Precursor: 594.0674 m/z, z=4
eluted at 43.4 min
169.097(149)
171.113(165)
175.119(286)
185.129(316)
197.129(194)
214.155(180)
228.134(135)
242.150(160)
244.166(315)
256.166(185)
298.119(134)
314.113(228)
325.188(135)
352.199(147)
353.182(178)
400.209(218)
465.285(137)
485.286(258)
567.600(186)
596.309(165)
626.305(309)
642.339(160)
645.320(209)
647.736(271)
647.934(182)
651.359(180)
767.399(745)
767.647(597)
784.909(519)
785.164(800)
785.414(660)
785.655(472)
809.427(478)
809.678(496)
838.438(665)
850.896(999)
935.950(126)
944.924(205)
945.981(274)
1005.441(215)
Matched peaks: 651.359: y11++, 838.438: y15++, 945.981: y17++, 242.150: b2, 352.199: b4-H2O, 353.182: b4-NH3, 465.285: b5-H2O, 214.155: a2
Candidates, best first:
#1 QLGAISQGMSVQLRVPHSEHAK	0.60

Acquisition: The origin of the sample is Mus musculus. The sample: material: nuclear extract; extract: GFP-trap immunoprecipitate. Proteolytic enzyme: trypsin. Recorded with HCD fragmentation (instrument: Q Exactive HF-X).